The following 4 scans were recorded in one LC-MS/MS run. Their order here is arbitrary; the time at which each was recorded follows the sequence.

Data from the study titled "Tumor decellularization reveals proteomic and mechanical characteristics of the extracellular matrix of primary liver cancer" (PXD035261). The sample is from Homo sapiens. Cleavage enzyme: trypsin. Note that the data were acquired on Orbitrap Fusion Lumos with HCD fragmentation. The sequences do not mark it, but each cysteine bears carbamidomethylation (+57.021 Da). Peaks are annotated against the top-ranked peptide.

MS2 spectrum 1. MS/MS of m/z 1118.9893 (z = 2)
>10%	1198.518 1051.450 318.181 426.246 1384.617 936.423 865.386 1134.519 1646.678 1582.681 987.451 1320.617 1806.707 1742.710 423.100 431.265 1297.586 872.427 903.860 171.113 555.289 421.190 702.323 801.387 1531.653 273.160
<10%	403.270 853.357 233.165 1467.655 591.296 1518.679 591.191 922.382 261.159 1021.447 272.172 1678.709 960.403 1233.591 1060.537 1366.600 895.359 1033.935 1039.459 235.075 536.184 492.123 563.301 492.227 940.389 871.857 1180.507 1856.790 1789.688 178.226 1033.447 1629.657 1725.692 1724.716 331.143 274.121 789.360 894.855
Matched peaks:
272.172,y2 +PR
426.246,y4 +PG
555.289,y5 +E
702.323,y6 +M(ox)
865.386,y7 +Y
936.423,y8 +A
1051.450,y9 +D
1198.518,y10 +F
1297.586,y11 +V
1384.617,y12 +S
1531.653,y13 +M(ox)
1646.678,y14 +D
1806.707,y15 +C
903.860,y15++
960.403,y16++ +L
1033.935,y17++ +F
171.113,b2 +AV
318.181,b3 +F
431.265,b4 +L
591.296,b5 +C
853.357,b7 +DM(ox)
940.389,b8 +S
1039.459,b9 +V
801.387,y7-CH4SO
872.427,y8-CH4SO
987.451,y9-CH4SO
1033.447,y9-H2O
1134.519,y10-CH4SO
1180.507,y10-H2O
1233.591,y11-CH4SO
1320.617,y12-CH4SO
1366.600,y12-H2O
1467.655,y13-CH4SO
1582.681,y14-CH4SO
1629.657,y14-NH3
1742.710,y15-CH4SO
1789.688,y15-NH3
871.857,y15-CH4SO++
894.855,y15-H2O++
789.360,b7-CH4SO
922.382,b8-H2O
1021.447,b9-H2O
403.270,a4
563.301,a5
233.165,int. FL-CO
235.075,int. M(ox)S
261.159,int. FL
274.121,int. LC
421.190,int. FLC
423.100,int. CDM(ox)
536.184,int. LCDM(ox)
895.359,y15-H2O++ iso1
Putative peptide: AVFLCDM(ox)SVFDAYM(ox)EPGPR [confident]
tR = 86.0 min

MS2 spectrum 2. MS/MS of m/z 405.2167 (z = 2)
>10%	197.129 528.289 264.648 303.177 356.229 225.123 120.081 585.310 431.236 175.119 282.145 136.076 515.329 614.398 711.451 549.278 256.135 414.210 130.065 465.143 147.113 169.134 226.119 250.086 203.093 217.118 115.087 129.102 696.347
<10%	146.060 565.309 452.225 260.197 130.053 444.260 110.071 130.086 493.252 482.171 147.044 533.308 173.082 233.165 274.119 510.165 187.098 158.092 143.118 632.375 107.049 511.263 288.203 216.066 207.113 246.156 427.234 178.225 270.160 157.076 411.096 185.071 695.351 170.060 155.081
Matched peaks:
175.119,y1 +R
303.177,y2 +Q
431.236,y3 +Q
528.289,y4 +P
264.648,y4++
585.310,y5 +G
225.123,b2 +(pyro)-QL
282.145,b3 +G
158.092,y1-NH3
414.210,y3-NH3
511.263,y4-NH3
256.135,y4-NH3++
207.113,b2-H2O
197.129,a2
155.081,int. GP
226.119,int. PQ
Putative peptide: (pyro)-QLGPQQR [confident]
tR = 54.5 min

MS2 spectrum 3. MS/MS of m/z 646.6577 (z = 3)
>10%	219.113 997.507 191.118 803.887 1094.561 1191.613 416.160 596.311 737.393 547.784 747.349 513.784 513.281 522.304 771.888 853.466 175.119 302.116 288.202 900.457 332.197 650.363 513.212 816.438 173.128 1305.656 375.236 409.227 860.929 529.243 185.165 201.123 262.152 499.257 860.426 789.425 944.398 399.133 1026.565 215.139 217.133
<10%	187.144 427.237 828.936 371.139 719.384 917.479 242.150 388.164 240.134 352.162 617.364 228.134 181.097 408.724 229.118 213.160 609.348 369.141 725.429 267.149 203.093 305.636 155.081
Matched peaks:
175.119,y1 +R
262.152,y2 +S
375.236,y3 +L
522.304,y4 +F
650.363,y5 +Q
737.393,y6 +S
900.457,y7 +Y
997.507,y8 +P
499.257,y8++
1094.561,y9 +P
547.784,y9++
1191.613,y10 +P
596.311,y10++
1305.656,y11 +N
803.887,y14++ +PGM(ox)
860.426,y15++ +L
219.113,b2 +AF
332.197,b3 +L
747.349,b7
719.384,y6-H2O
771.888,y14-CH4SO++
191.118,a2
155.081,int. PG
173.128,int. LS-CO
201.123,int. LS
302.116,int. PGM(ox)
416.160,int. PGM(ox)N
513.212,int. PGM(ox)NP
860.929,y15++ iso1
Putative peptide: AFLPGM(ox)NPPPYSQFLSR [confident]
tR = 91.5 min

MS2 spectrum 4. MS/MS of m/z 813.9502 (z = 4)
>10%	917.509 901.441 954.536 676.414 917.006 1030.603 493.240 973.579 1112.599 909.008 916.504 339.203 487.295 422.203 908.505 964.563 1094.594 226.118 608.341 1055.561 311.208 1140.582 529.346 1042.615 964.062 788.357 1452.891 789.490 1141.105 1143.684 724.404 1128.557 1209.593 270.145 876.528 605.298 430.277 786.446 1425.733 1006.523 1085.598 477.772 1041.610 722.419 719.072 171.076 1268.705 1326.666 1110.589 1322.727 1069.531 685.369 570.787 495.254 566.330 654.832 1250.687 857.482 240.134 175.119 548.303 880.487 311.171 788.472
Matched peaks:
175.119,y1 +R
430.277,y4 +LAA
529.346,y5 +V
676.414,y6 +F
789.490,y7 +L
876.528,y8 +S
973.579,y9 +P
487.295,y9++
1030.603,y10 +G
1143.684,y11 +L
1452.891,y14 +PLV
964.062,y18++
908.505,y26+++
788.357,b6
901.441,b7 +L
1069.531,b9 +PA
570.787,b10++ +A
1326.666,b12 +SV
1425.733,b13 +V
1055.561,b19++
1209.593,b11-H2O
605.298,b11-H2O++
654.832,b12-H2O++
240.134,int. PAA
964.563,y18++ iso1
Putative peptide: FRPEEELPAASVVSCKPLVLGPSLFVLAAR [confident]
tR = 109.5 min